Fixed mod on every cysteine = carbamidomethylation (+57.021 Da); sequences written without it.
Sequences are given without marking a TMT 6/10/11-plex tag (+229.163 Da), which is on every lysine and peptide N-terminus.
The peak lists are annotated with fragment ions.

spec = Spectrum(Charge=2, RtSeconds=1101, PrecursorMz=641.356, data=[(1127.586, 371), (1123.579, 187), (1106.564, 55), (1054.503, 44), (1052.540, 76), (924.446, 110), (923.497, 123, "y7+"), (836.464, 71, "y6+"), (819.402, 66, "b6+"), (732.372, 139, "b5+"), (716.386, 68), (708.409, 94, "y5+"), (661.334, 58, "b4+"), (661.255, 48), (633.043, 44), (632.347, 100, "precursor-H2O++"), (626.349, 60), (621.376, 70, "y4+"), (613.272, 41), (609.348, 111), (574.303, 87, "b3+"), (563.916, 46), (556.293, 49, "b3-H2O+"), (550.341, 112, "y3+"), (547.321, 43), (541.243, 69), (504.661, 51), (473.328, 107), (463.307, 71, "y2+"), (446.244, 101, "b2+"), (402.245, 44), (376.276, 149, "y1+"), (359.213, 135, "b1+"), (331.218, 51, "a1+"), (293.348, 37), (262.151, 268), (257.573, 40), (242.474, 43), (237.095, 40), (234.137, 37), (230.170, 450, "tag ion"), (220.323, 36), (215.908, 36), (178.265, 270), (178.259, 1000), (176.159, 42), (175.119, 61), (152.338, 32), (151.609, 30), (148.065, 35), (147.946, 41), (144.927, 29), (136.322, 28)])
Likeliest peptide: ESQSASSK [confident, 99%]
Molecular formula: C47[13C]8H94N12[15N]2O20; Calculated monoisotopic mass: 1280.6978 Da; Bonds covered: 7 of 7; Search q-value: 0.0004; Observed mass: 1280.697 Da; Order not shown by the fragments: none

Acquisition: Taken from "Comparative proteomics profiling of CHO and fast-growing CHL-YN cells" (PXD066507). The specimen is from Cricetulus griseus. The sample: tmt channels: CHO-K1-IgG cells, CHL-YN-IgG cells, lung tissue (triplicates); fraction: 23. Proteins were cut into peptides with trypsin. Mass spectrometer: Orbitrap Fusion Lumos. Fragmentation method: HCD.